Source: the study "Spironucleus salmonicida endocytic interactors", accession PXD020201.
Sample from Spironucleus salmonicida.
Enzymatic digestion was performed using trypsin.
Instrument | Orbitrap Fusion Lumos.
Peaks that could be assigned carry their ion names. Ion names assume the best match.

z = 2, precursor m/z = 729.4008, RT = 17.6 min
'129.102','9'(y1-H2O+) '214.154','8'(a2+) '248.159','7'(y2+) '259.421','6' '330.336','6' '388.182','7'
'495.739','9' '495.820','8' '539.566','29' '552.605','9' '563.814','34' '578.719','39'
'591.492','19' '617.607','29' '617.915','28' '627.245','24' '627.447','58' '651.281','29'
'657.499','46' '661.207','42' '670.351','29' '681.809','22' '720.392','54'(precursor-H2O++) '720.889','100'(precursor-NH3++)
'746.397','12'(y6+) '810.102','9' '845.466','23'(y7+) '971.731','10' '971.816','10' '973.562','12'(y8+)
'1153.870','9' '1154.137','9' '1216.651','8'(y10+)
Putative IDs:
1. QLQDKVLEQQTK (confidence 90%)
Modifications: none | Molecular formula: C62H108N18O22 | Calculated monoisotopic mass: 1456.7886 Da | Intensity explained: 31% | Cleavages seen: 5 of 11 | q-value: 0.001 | Protein: Uncharacterized protein (SS50377_17736, V6LEN3) | Protein positions: 129-140 | Protein's organism: Spironucleus salmonicida